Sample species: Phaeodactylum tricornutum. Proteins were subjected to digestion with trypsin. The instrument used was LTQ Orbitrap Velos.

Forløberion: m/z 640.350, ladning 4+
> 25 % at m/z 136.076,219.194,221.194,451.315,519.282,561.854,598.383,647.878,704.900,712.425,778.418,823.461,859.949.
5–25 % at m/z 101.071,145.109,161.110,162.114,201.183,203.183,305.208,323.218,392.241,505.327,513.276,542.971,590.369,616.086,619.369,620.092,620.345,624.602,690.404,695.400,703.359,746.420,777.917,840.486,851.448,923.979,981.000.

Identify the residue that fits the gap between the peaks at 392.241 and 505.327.
Peak-to-peak difference 113.086; matches leucine or isoleucine (L/I), residue mass 113.084.

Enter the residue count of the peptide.
It contains 14 residues.

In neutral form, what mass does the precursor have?
2557.371 Da, i.e. (m/z − 1.00728) × 4.

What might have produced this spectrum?
(itraq8)-SIGQK(itraq8)GDNM(ox)YQNFK(itraq8)
Confidence: 99%
Alternatives: none in contention

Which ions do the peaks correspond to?
ion	m/z
y1	451.315
b9^2	778.418
y3	712.425
b8^2	704.900
y2	598.383
immonium Y	136.076
b5^2	561.854
b7^2	647.878
b10^2	859.949
y4-17	823.461
y4	840.486
y3-17	695.400
b2	505.327
b1	392.241
b11^2	923.979
b12^2	981.000
b6^2	590.369
b4	690.404
immonium Q	101.071